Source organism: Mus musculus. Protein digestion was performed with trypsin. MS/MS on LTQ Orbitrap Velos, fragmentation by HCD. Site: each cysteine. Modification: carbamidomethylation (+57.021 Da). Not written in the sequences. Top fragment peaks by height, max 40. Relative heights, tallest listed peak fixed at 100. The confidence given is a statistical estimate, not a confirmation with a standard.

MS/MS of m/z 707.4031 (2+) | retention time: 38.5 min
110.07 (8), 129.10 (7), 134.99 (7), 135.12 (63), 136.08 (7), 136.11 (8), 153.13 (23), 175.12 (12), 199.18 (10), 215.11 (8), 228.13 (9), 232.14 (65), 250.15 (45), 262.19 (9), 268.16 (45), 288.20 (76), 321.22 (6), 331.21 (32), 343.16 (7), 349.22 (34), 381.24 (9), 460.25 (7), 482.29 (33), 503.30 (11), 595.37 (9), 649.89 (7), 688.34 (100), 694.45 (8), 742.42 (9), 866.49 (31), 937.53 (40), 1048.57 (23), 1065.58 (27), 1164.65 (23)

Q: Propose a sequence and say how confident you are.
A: DK(+6.02)VQAGDVITIDK(+6.02)
Confidence: confident
Could also be: -

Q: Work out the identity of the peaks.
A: 153.13 [y1], 268.16 [y2], 381.24 [y3], 482.29 [y4], 595.37 [y5], 694.45 [y6], 866.49 [y8], 937.53 [y9], 1065.58 [y10], 1164.65 [y11], 649.89 [y12^2+], 250.15 [b2], 349.22 [b3], 135.12 [y1-H2O], 136.11 [y1-NH3], 1048.57 [y10-NH3], 232.14 [b2-H2O], 331.21 [b3-H2O], 460.25 [b4-NH3], 321.22 [a3], 228.13 [int VQ], 343.16 [int AGDV]